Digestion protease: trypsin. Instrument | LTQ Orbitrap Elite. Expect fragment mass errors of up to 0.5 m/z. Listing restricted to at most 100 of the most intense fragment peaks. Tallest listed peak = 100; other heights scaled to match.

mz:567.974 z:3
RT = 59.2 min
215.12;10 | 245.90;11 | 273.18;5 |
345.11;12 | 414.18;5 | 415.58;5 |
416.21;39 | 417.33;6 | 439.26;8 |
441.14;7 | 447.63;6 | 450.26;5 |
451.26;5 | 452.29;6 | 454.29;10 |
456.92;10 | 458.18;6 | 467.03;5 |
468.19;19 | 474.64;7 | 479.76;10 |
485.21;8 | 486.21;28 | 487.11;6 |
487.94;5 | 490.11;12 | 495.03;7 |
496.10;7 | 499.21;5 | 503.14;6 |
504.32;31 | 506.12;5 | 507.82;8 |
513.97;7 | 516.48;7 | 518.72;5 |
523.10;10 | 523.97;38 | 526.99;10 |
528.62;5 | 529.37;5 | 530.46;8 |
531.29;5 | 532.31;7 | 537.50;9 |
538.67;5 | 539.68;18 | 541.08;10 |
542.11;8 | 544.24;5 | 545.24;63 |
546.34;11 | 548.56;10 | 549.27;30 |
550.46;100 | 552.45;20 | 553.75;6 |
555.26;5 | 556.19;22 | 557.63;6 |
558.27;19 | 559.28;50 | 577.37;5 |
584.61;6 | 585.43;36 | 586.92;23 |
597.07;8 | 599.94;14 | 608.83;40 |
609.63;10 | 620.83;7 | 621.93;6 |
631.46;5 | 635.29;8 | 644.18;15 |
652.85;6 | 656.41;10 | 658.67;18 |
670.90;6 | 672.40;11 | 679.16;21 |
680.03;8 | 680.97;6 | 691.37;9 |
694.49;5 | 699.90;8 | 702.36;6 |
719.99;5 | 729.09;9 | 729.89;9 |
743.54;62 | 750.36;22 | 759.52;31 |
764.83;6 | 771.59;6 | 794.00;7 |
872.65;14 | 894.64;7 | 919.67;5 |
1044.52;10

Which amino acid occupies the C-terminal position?
R, that is, arginine.

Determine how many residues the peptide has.
The peptide has 17 residues.

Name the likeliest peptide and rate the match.
  AITTVVADTGDIEAVAR, 0.99

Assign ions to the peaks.
* 545.24 = y5
* 559.28 = y11^2+
* 608.83 = y12^2+
* 416.21 = y4
* 523.97 = y10^2+
* 585.43 = b6
* 759.52 = y15^2+
* 486.21 = b5
* 679.16 = b14^2+
* 468.19 = b5-18
* 644.18 = b13^2+
* 345.11 = y3
* 546.34 = y5 iso1
* 1044.52 = b11
* 656.41 = b7
* 729.09 = b15^2+
* 417.33 = y4 iso1
* 487.11 = b5 iso1

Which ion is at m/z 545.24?
The peak at m/z 545.24 comes from y5, that is, the last 5 residues (EAVAR), charge 1+.

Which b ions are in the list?
b5, b6, b7, b11, b13, b14 and b15.

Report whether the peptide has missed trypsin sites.
Missed sites: 0.

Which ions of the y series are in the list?
y3, y4, y5, y10, y11, y12 and y15.